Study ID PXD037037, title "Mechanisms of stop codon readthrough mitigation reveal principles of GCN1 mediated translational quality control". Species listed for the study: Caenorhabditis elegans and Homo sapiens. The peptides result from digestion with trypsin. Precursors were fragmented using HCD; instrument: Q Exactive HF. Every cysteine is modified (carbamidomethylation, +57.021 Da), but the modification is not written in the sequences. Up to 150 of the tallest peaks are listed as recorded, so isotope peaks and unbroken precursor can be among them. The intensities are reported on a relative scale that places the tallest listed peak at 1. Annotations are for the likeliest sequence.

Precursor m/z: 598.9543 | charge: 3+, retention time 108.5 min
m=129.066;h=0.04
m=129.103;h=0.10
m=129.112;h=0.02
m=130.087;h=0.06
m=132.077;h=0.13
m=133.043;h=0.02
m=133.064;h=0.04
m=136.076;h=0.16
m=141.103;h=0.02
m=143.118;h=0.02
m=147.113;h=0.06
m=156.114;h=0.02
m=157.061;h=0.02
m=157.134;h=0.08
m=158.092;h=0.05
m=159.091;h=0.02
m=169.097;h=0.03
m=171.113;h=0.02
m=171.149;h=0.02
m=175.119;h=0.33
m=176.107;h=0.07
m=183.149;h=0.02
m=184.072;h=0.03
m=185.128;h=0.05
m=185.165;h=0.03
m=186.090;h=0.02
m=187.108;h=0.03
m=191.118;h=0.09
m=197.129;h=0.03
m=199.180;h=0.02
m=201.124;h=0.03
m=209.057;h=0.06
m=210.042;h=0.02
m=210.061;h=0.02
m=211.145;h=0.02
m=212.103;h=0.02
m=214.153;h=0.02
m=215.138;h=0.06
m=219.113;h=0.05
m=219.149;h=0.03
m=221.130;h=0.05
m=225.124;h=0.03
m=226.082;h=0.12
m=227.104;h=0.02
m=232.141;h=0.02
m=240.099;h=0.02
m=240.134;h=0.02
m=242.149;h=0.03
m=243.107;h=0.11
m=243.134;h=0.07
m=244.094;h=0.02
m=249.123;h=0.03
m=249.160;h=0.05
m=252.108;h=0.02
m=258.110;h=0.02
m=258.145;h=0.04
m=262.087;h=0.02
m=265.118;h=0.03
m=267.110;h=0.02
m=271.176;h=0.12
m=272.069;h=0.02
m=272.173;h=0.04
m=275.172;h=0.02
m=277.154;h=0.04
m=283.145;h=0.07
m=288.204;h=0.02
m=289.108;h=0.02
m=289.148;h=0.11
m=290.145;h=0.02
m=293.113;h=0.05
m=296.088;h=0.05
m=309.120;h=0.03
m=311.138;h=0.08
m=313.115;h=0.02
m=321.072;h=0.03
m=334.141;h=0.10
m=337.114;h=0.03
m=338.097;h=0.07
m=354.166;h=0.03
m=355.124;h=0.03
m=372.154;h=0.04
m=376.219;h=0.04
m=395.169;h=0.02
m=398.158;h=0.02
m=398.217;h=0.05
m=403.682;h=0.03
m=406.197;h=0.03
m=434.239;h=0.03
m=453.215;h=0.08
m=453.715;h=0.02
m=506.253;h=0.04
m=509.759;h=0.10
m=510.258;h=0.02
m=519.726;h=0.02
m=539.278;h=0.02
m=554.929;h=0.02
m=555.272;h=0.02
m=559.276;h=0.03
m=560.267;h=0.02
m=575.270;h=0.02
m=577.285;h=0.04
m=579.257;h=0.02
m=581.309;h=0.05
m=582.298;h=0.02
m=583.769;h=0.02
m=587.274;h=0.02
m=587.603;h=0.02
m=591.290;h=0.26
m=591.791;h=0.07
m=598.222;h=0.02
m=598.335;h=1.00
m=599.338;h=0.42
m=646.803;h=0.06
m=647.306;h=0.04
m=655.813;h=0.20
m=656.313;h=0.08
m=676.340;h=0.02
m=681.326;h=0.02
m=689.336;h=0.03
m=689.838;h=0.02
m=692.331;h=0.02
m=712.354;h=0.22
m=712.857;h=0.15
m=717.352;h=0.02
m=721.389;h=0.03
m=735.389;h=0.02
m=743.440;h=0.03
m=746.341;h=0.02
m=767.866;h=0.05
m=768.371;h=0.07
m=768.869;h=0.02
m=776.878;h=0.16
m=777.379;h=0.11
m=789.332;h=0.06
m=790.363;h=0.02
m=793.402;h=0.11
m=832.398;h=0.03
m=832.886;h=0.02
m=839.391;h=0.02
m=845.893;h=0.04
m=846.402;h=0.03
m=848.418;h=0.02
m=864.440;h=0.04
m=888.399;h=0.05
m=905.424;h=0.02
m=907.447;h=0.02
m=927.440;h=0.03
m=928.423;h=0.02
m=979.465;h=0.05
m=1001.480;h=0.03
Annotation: y1 +R (175.119); y2 +D (290.145); y4 +MR (577.285); y4 2+ (289.148); y6 2+ +ND (403.682); y7 +V (905.424); y7 2+ (453.215); y8 2+ +I (509.759); y9 2+ +Y (591.290); y10 2+ +E (655.813); y11 2+ +L (712.354); y12 2+ +E (776.878); b2 +NQ (243.107); b3 +E (372.154); y1-NH3 (158.092); y4-H2O (559.276); y4-NH3 (560.267); y6-NH3 (789.332); y6-NH3 2+ (395.169); y7-NH3 (888.399); y8-NH3 (1001.480); y10-H2O 2+ (646.803); y12-H2O 2+ (767.866); y12-NH3 2+ (768.371); y13-NH3 2+ (832.398); b2-NH3 (226.082); b3-NH3 (355.124); EL-CO internal (215.138); EL-H2O internal (225.124); QE-H2O internal (240.099); EL internal (243.134); YI-CO internal (249.160); QE internal (258.110); EY-CO internal (265.118); YI internal (277.154); EY internal (293.113); LEY internal (406.197); Imm-R (129.112); Imm-Y (136.076); y7 2+ isotope (453.715); y8 2+ isotope (510.258); y9 2+ isotope (591.791); y10-H2O 2+ isotope (647.306); y10 2+ isotope (656.313); y11 2+ isotope (712.857); y12-NH3 2+ isotope (768.869); y12 2+ isotope (777.379)
Rank 1: NQELEYIVNDMRDR
ID confidence: 99%
Lower-ranked matches: none in contention
Modifications: none
Chemical formula: C74H119N23O27S
Error: +2.5 ppm
Share of listed intensity explained: 41%
Bond coverage: 10 of 13
Protein's organism: Caenorhabditis elegans
Measured neutral mass: 1793.841 Da